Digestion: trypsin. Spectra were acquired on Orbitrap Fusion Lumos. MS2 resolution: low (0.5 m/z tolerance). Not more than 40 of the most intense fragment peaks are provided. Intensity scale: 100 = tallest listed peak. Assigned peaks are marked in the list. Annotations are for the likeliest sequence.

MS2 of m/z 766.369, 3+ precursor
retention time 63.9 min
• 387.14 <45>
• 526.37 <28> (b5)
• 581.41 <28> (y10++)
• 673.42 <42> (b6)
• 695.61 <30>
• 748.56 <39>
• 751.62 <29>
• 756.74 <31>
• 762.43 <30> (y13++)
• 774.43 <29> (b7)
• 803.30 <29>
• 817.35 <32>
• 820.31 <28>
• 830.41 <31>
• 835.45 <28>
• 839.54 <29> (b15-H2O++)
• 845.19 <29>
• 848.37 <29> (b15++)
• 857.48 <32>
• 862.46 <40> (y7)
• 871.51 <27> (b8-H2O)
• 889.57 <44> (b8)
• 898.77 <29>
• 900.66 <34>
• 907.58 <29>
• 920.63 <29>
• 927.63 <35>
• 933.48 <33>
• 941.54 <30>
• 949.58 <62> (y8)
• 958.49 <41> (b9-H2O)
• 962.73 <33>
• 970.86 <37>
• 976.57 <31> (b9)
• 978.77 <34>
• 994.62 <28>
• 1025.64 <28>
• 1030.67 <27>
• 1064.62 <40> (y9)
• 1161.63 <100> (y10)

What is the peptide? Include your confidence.
1. AAHVFFTDSC(cam)PDSLFNELVK, 99%